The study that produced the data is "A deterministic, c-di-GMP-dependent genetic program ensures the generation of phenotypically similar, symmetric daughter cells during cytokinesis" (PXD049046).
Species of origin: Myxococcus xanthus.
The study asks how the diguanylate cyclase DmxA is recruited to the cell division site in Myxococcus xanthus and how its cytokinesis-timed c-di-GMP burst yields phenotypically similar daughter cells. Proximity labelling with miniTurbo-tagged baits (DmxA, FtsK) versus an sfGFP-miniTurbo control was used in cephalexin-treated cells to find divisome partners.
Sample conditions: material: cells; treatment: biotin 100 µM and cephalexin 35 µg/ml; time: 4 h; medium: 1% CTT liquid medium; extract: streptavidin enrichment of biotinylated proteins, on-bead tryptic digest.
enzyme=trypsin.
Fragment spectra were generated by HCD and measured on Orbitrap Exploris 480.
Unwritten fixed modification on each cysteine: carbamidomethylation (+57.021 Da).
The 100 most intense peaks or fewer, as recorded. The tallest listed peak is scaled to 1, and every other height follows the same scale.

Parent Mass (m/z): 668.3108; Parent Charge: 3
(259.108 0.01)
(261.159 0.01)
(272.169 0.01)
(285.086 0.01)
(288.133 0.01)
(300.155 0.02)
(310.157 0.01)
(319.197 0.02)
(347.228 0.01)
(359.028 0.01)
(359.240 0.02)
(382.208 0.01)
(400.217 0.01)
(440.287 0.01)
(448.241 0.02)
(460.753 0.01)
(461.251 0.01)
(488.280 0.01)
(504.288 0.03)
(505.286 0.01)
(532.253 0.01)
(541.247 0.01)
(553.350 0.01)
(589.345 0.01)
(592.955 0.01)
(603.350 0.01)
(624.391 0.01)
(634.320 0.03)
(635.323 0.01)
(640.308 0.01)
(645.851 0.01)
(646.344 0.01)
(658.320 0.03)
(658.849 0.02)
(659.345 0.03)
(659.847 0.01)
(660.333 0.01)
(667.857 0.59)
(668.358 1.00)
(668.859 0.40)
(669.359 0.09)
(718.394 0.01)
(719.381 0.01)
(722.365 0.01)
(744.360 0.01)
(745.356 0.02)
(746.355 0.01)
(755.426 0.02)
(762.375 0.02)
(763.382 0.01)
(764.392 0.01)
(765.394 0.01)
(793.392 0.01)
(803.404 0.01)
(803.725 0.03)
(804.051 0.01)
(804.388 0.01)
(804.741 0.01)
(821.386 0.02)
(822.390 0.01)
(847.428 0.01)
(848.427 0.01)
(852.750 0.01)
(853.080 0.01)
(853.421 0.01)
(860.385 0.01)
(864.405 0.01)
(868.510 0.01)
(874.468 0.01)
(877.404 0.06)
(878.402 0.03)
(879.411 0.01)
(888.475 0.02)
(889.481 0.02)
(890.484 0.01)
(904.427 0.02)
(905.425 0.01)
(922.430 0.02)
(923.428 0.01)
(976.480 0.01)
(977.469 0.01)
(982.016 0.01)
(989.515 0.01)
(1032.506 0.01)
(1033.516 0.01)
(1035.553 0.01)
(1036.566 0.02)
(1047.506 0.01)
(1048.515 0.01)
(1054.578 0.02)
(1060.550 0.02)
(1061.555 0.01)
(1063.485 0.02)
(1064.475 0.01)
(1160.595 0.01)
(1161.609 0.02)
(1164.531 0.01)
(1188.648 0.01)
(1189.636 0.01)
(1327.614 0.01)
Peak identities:
  319.197 y3 +ATK
  448.241 y4 +E
  634.320 y5 +W
  762.375 y6 +Q
  877.404 y7 +D
  1063.485 y8 +W
  532.253 y8^2
  1164.531 y9 +T
  1327.614 y10 +Y
  744.360 y6-H2O
  745.356 y6-NH3
  860.385 y7-NH3
  259.108 b2-H2O
  658.320 b6-H2O
  821.386 b7-H2O
  922.430 b8-H2O
  400.217 internal GDKV
  635.323 y5 isotope
  746.355 y6-NH3 isotope
  763.382 y6 isotope
  822.390 b7-H2O isotope
  878.402 y7 isotope
  879.411 y7 2nd isotope
  923.428 b8-H2O isotope
Candidates:
1. EFGDKVYTWDQWEATK	near certain, 99%
PTMs: none
Elemental formula: C93H127N21O29
Precursor mass error: -0.1 ppm
Matched intensity: 12%
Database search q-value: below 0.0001
Measured neutral mass: 2001.911 Da
Residues the ladder does not order: E1-V6, A14-K16
Probable co-eluting peptide: DAIFGLDVPLM[+15.9949]K (2+), giving b3 300.155, y4 504.288, y5 603.350, y9 1035.553